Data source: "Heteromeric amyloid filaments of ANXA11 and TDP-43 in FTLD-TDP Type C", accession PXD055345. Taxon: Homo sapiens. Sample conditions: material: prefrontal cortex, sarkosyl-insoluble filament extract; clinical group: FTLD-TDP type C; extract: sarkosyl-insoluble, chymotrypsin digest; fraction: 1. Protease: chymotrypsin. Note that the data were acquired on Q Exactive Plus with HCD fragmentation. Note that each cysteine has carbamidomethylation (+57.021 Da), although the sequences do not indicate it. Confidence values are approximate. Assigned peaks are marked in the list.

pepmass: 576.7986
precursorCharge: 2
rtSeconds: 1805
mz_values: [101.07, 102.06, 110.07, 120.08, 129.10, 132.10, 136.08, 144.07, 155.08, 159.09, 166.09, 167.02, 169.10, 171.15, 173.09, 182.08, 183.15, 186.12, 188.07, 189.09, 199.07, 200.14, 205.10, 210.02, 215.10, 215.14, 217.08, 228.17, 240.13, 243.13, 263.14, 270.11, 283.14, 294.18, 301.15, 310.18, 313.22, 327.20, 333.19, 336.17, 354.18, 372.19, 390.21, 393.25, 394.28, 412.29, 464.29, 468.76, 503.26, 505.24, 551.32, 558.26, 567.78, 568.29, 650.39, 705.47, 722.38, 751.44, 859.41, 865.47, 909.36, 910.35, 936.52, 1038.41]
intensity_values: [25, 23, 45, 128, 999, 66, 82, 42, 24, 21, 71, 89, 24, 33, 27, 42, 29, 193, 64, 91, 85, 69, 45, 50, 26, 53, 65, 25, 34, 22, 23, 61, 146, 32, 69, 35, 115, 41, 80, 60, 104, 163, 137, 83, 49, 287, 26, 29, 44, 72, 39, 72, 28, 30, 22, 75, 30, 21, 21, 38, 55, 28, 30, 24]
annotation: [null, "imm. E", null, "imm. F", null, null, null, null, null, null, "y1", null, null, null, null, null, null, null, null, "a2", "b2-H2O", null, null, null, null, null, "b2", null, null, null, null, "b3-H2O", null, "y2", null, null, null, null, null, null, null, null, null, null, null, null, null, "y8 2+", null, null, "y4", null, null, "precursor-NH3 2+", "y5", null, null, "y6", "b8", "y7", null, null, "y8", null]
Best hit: DTANTVKEKF (99%)
Modified residues: none; Chemical formula: C50H81N13O18; Calculated mass: 1151.5823 Da; Matched intensity: 16%; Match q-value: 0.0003; Taxon: Homo sapiens; Stretches of unproven order: D1-T2, K7-E8